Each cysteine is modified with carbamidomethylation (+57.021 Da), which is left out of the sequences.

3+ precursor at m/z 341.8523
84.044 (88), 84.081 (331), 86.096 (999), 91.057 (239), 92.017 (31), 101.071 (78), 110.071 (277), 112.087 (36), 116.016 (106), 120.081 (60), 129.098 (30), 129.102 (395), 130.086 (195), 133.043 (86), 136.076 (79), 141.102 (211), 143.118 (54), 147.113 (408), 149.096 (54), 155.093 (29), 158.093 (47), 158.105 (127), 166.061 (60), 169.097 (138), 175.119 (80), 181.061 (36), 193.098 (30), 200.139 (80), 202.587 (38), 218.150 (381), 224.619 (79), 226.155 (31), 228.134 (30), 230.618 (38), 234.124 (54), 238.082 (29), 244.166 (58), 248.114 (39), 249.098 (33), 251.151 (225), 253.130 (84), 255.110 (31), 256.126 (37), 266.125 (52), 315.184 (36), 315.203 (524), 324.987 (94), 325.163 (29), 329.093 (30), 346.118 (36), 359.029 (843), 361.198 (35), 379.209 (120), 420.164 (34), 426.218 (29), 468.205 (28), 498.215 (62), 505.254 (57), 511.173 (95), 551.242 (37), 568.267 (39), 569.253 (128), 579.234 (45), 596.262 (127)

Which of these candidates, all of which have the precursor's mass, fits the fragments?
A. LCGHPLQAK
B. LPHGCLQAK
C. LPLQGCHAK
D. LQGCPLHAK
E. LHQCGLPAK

Option E.

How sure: 99%
Peaks accounted for:
y1: 147.113
y2: 218.150
y3: 315.203
y3 2+: 158.105
b2: 251.151
b3: 379.209
b5: 596.262
y1-H2O: 129.102
y1-NH3: 130.086
y2-H2O: 200.139
b3-H2O: 361.198
b5-NH3: 579.234
a5: 568.267
int PA-CO: 141.102
int PA: 169.097
int HQ: 266.125
int QCG: 346.118
immonium Q-NH3: 84.044
immonium K-NH3: 84.081
immonium L/I: 86.096
immonium Q: 101.071
immonium H: 110.071
immonium C(cam): 133.043